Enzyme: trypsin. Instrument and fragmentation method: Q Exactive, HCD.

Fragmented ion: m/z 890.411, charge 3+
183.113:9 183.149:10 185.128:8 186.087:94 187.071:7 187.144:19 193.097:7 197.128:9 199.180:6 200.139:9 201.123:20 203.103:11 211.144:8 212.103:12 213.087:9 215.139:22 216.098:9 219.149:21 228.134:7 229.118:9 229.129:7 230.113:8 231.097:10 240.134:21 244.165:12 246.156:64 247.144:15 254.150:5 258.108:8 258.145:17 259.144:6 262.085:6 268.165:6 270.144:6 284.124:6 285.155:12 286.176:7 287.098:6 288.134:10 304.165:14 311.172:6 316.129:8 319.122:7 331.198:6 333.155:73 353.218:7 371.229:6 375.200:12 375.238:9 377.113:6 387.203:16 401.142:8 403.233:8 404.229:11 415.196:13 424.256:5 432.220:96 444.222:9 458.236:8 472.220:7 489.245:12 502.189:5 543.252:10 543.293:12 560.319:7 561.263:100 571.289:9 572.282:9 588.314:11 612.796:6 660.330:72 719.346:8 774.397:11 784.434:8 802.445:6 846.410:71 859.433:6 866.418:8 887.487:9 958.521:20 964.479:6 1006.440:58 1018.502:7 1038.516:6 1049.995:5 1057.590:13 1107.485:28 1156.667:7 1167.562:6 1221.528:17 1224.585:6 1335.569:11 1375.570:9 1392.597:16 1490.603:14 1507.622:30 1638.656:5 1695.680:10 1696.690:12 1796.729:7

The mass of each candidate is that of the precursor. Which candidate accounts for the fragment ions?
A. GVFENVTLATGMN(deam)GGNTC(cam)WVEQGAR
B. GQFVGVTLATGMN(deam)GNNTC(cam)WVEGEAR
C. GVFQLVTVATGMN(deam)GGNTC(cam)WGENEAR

Option B.

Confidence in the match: 0.99
Annotated peaks: y5 561.26; b4 432.22; b2 186.09; b3 333.16; y6 660.33; y7 846.41; y2 246.16; y8 1006.44; y13 1507.62; y9 1107.49; TL internal 215.14; FV-CO internal 219.15; GVT-H2O internal 240.13; VT internal 201.12; TL-CO internal 187.14; y10 1221.53; GVT internal 258.15; y12 1392.60; FV internal 247.14; FVG internal 304.17; y13-NH3 1490.60; b4-NH3 415.20; ATG-H2O internal 212.10; b5 489.25; y15+i 1696.69; y3 375.20; a4 404.23; y11 1335.57; b6 588.31; y5-H2O 543.25; y15 1695.68; y12-NH3 1375.57; VE internal 229.12; VT-H2O internal 183.11; TL-H2O internal 197.13; NT internal 216.10; b6-NH3 571.29; b3-NH3 316.13; GEA internal 258.11; FVGV internal 403.23; LA internal 185.13; ATG internal 230.11; N(deam)GNN internal 401.14; b8-H2O 784.43; TLA internal 286.18; EG internal 187.07; y16 1796.73; a6 560.32; b5-NH3 472.22; y2-NH3 229.13; GVTL internal 371.23; N(deam)GN internal 287.10; TLA-H2O internal 268.17; b8 802.45; TC(cam) internal 262.09; y14 1638.66